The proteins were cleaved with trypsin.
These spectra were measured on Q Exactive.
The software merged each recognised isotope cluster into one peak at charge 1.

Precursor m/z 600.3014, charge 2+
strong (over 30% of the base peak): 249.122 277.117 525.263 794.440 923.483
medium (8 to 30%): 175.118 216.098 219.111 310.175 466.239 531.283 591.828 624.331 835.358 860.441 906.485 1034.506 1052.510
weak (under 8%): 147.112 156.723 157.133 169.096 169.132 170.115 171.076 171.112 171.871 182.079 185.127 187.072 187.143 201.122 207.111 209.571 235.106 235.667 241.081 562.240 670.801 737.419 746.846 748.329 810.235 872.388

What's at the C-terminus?
K, that is, lysine.

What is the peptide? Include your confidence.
{"FEEGLVSQYK": "99%"}

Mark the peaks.
y1+ 147.112, int. GL 171.112, int. EG 187.072, int. SQ 216.098, a2+ 249.122, b2+ 277.117, y2+ 310.175, y4+ 525.263, y5+ 624.331, y6+ 737.419, y7+ 794.440, y8+ 923.483, y9-H2O+ 1034.506, y9+ 1052.510

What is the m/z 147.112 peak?
The ion at m/z 147.112 is y1+, corresponding to the last residue (K), charge 1+.

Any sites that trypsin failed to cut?
No missed sites.

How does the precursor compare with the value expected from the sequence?
Theoretical m/z 600.3008; mass error +1.0 ppm.